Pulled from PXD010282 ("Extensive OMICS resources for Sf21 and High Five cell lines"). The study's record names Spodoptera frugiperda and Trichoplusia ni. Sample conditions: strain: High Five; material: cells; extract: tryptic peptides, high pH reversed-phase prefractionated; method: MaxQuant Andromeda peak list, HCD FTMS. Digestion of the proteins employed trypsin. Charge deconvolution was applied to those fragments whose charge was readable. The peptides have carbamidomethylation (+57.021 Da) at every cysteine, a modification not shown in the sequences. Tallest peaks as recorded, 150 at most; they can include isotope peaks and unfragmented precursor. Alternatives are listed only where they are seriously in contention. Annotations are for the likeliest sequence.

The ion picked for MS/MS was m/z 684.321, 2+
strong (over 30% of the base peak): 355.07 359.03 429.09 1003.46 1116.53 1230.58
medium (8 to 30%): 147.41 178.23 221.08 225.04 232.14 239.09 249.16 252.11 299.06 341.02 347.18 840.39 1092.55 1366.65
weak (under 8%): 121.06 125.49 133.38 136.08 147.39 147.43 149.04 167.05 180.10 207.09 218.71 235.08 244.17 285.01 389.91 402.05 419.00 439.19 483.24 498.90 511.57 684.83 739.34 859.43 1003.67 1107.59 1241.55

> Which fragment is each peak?
y2 at 232.14, y7 at 739.34, y8 at 840.39, y9 at 1003.46, y10 at 1116.53, y11 at 1230.58, b2 at 252.11, b2-NH3 at 235.08, b3-H2O at 347.18, immonium Y at 136.08

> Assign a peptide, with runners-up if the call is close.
{"HNLYTSFGTDGR": "99%"}